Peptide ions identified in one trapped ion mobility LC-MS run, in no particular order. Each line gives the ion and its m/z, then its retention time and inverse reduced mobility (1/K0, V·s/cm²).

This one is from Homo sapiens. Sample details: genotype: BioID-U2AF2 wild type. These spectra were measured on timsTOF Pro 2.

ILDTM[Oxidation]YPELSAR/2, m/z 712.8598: 61.0 min, 1/K0 1.012
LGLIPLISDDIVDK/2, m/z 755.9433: 96.8 min, 1/K0 1.056
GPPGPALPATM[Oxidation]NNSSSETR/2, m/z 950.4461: 43.5 min, 1/K0 1.126
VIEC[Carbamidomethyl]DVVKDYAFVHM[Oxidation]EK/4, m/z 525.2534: 59.5 min, 1/K0 0.854
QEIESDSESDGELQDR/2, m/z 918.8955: 38.6 min, 1/K0 1.098
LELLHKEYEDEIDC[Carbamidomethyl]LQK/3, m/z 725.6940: 63.9 min, 1/K0 0.973
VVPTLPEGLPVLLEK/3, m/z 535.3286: 92.2 min, 1/K0 0.908
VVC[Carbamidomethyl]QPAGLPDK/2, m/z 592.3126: 40.5 min, 1/K0 0.930
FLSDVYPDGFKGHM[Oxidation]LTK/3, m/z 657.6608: 59.6 min, 1/K0 0.918
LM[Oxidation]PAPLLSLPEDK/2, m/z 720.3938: 75.0 min, 1/K0 1.023
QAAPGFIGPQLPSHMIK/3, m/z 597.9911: 68.2 min, 1/K0 0.981
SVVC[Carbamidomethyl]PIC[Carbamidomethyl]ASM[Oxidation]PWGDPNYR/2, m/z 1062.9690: 70.2 min, 1/K0 1.189
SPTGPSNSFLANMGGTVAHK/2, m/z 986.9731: 60.5 min, 1/K0 1.262
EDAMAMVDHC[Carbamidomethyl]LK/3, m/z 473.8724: 57.9 min, 1/K0 0.827
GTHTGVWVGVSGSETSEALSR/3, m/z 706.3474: 57.6 min, 1/K0 0.916
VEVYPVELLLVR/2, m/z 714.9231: 96.6 min, 1/K0 1.017
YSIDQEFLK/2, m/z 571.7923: 63.9 min, 1/K0 0.911
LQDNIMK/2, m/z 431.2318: 38.4 min, 1/K0 0.829
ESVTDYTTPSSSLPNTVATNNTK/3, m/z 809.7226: 60.8 min, 1/K0 0.984